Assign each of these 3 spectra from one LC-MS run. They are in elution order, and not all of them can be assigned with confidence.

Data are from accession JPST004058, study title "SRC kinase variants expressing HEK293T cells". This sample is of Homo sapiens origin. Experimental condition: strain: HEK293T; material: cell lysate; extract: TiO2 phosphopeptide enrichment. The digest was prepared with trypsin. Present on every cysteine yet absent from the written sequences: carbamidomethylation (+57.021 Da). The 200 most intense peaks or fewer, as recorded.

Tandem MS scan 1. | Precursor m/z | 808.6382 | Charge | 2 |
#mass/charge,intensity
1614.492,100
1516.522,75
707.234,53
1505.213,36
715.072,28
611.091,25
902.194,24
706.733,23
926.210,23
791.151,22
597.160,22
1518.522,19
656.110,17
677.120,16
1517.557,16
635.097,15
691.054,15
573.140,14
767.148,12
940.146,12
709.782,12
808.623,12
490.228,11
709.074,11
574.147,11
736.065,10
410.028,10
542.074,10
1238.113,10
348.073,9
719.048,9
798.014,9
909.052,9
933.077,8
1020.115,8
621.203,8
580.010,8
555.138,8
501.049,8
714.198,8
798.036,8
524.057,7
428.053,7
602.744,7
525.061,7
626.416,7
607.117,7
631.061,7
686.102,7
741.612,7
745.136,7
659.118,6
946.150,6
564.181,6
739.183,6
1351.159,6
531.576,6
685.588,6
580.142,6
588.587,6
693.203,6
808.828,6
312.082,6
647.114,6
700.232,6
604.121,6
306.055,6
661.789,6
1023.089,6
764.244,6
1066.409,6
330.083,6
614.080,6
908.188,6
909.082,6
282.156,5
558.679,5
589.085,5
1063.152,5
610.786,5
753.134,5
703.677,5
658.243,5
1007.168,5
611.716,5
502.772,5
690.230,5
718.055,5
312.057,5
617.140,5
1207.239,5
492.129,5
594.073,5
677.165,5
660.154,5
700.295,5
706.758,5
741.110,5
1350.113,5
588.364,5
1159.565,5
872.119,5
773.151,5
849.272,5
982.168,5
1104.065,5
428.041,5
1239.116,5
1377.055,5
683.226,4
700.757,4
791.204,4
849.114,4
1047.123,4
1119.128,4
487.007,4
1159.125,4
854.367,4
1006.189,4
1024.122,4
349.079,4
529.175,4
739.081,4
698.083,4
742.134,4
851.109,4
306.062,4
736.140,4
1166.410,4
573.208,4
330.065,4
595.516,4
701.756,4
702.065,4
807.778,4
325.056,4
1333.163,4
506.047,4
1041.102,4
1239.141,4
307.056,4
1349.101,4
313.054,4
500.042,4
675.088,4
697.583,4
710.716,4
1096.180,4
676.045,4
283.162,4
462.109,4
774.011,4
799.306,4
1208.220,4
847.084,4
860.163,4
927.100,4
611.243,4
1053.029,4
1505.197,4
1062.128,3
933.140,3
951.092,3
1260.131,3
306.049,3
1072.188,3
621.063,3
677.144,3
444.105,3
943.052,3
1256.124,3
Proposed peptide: unidentified

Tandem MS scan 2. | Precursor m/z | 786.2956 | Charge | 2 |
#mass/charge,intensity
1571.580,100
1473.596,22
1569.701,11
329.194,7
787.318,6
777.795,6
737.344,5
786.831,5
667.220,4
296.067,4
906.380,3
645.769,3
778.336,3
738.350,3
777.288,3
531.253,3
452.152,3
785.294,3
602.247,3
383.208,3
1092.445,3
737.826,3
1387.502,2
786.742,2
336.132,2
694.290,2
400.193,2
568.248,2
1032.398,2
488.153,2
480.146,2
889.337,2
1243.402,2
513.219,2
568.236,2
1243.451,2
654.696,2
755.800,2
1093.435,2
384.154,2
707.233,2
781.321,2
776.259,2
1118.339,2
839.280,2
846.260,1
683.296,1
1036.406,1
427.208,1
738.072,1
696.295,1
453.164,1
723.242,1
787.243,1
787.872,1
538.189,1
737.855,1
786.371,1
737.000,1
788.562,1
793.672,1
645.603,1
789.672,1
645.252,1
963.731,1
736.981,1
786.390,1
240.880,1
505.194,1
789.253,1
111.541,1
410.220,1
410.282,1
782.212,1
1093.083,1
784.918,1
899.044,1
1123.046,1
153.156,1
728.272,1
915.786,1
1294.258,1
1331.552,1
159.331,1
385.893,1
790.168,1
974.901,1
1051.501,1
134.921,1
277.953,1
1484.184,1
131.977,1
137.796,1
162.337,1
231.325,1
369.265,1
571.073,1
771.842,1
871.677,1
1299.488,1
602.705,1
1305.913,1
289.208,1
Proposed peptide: SPS[Phospho]GAGEGASCSDGPR
Assignment confidence: tentative, 50%
Lower-ranked matches: S[Phospho]PSGAGEGASCSDGPR [tentative, 40%]
Same sequence; the site is what is uncertain.
Assignments, taking the likeliest candidate: 329.194 [y3], 531.253 [y5], 906.380 [y9], 1092.445 [y11], 1387.502 [y14], 480.146 [b5], 723.242 [b8], 1243.402 [b13], 602.247 [y13-NH3²⁺], 568.236 [b7-H3PO4], 696.295 [b9-H3PO4], 776.259 [b9-H2O], 1299.488 [b15-H3PO4], 777.288 [prec-H2O²⁺], 777.795 [prec-NH3²⁺], 1571.580 [prec]

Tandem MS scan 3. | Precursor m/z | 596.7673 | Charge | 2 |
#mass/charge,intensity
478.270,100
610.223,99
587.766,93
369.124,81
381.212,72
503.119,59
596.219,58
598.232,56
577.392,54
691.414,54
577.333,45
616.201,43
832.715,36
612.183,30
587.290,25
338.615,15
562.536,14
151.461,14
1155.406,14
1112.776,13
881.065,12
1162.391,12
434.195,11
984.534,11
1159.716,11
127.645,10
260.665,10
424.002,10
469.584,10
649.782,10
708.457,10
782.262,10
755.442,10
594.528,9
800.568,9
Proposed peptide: Y[Phospho]GSDIVPFSK
Assignment confidence: good, 85%
Assignments: 381.212 [y3], 478.270 [y4], 577.333 [y5], 503.119 [b4], 616.201 [b5], 587.766 [prec-H2O²⁺]